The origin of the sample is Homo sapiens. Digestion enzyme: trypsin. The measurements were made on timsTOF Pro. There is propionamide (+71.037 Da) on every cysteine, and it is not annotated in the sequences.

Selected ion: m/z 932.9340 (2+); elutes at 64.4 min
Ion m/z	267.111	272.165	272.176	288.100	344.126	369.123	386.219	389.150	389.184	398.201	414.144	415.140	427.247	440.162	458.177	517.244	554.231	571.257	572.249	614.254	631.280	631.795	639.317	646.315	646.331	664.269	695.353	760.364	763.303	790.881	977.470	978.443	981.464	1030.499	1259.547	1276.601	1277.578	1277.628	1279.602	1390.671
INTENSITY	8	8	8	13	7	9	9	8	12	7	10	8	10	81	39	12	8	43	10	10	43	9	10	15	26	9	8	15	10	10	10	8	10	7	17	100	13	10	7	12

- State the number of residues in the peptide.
  15 amino acid residues.

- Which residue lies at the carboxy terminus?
  R, arginine.

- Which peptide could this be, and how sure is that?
  [Acetyl]-MNTSIPYQQNPYNPR
Reliability: confident

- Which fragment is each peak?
  - y2, 272.176
- y3, 386.219
- y5, 646.331
- y6, 760.364
- y10, 1276.601
- y11++, 695.353
- b2, 288.100
- b3, 389.150
- b4-H2O, 458.177
- b5-H2O, 571.257
- b5-NH3, 572.249
- int. PYQ, 389.184
- int. PYQQ, 517.244

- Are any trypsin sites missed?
  Missed sites: 0.

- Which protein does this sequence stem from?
  Actin-binding LIM protein 3 (ABLIM3, O94929), residues 1 to 15.

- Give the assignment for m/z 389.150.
  The ion b3 accounts for m/z 389.150: the first 3 residues (MNT), charge 1+.